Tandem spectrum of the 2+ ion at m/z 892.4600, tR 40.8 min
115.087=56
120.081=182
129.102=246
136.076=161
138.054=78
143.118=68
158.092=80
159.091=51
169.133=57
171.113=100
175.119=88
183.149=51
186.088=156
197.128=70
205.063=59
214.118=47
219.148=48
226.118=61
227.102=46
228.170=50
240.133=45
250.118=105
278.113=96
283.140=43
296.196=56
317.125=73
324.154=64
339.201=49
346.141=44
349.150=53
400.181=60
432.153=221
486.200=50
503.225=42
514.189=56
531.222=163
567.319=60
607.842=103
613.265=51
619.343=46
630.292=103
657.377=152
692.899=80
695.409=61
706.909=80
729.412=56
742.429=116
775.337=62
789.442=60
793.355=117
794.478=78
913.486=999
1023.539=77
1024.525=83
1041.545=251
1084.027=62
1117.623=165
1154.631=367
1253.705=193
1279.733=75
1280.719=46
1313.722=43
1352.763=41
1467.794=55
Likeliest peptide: NAMDVVLQPSPALSWR, 0.99
Chemical formula: C79H126N22O23S
Theoretical neutral mass: 1782.9087 Da
Precursor error: -1.8 ppm
Intensity explained: 50%
Cleavages seen: 9 of 15
Protein match: Lysosomal alpha-glucosidase (GAA, P10253)
Neutral mass: 1782.905 Da
Order not fixed by the main ion series: N1-A2, P9-S10, P11-W15
Identified fragments:
a2	158.092
immonium W	159.091
y1	175.119
b2	186.088
internal-QP	226.118
b3	317.125
internal-LQP	339.201
internal-MDV	346.141
b4	432.153
a5	503.225
b5-NH3	514.189
b5	531.222
b6-NH3	613.265
b6	630.292
y6	729.412
y8	913.486
y9-H2O	1023.539
y9-NH3	1024.525
y9	1041.545
y10	1154.631
y11	1253.705
y12	1352.763
y13	1467.794

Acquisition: The sample material stems from Homo sapiens. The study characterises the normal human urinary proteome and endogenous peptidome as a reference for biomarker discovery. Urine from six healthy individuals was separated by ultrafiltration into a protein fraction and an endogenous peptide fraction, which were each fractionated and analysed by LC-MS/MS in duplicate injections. Peptide fragmentation: HCD.